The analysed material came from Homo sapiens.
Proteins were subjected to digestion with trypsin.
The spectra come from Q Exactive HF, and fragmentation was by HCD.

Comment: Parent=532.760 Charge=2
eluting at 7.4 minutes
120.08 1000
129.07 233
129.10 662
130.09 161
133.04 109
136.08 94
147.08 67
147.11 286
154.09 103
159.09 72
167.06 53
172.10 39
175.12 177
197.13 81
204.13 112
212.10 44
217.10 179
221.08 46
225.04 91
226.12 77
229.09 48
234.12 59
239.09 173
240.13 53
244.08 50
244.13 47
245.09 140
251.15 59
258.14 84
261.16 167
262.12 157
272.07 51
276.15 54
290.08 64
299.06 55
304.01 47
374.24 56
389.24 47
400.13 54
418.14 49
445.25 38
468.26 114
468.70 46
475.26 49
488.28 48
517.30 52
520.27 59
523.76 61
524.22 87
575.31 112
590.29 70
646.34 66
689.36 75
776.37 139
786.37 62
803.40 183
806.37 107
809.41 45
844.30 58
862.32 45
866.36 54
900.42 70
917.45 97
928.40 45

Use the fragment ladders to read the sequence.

With m/z 532.760 and charge 2+, the precursor has a neutral mass of 1063.505 Da.

The y-ion series, read from the C-terminus, with a start of 19.018 (water plus a proton):
y1 147.11: +128.09 = K
y2 261.16: +114.05 = N
y3 374.24: +113.08 = L/I
y4 488.28: +114.04 = N
y5 575.31: +87.03 = S
y6 689.36: +114.05 = N
y7 803.40: +114.04 = N
y8 917.45: +114.05 = N
MH+ exceeds the last y ion by 147.06, corresponding to F

The matched sequence, FNNNSNLNK, has a theoretical mass of 1063.505 Da. The steps do not tell L from I, so the letters chosen there are not shown by the ladders.

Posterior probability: 0.99
Fragment assignments: 120.08 = immonium F; 129.10 = y1-H2O; 130.09 = y1-NH3; 147.11 = y1; 234.12 = a2; 244.13 = y2-NH3; 245.09 = b2-NH3; 261.16 = y2; 262.12 = b2; 374.24 = y3; 488.28 = y4; 523.76 = parent-H2O++; 575.31 = y5; 689.36 = y6; 786.37 = y7-NH3; 803.40 = y7; 900.42 = y8-NH3; 917.45 = y8